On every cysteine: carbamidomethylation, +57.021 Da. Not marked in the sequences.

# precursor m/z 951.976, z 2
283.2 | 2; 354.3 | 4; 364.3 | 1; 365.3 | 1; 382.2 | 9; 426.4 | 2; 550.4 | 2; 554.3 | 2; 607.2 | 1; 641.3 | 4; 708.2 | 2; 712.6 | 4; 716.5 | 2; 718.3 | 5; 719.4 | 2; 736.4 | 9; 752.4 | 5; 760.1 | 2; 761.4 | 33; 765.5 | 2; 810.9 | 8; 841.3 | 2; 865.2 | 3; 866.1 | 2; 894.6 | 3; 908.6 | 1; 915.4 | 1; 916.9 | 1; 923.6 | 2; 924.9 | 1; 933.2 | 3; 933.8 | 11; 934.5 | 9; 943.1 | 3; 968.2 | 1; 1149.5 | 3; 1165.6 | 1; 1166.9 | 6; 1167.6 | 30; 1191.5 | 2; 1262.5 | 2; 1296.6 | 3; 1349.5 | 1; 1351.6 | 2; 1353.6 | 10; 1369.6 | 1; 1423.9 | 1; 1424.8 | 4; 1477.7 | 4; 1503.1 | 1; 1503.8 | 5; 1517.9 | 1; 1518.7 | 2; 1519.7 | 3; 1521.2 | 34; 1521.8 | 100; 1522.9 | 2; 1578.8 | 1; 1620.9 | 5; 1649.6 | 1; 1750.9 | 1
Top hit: GPQVPAGEPTQEASGATATK(+6)
Conf.: 0.99
Other possibilities: n/a
Calculated mass: 1901.9426 Da
Intensity explained: 69%
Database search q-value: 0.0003
From protein: ATP-binding cassette sub-family D member 1 (Abcd1, P48410)
Residues: 45-64
Organism: Mus musculus
Neutral mass: 1901.937 Da
Residues whose order the peaks leave open: G1-Q3, P9-T10, Q11-A13, S14-A16, T17-K20
Fragment assignments:
a4	354.3
b4	382.2
y7	641.3
b8-H2O	718.3
b8	736.4
y16-H2O++	752.4
y16++	761.4
y17++	810.9
b10	934.5
parent-H2O++	943.1
y12-H2O	1149.5
y12	1167.6
b13	1262.5
y13	1296.6
y14	1353.6
y15	1424.8
b16	1477.7
y16-H2O	1503.8
y16	1521.8
y16 isotope	1522.9
y17	1620.9

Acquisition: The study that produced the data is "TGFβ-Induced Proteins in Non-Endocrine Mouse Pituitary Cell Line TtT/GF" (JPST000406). The sample derives from Mus musculus. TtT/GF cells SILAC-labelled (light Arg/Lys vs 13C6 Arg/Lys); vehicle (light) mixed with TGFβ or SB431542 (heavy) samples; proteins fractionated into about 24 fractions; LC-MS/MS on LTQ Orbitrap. Protease: trypsin. The instrument in this experiment was LTQ Orbitrap. Fragment m/z values are accurate only to about 0.5.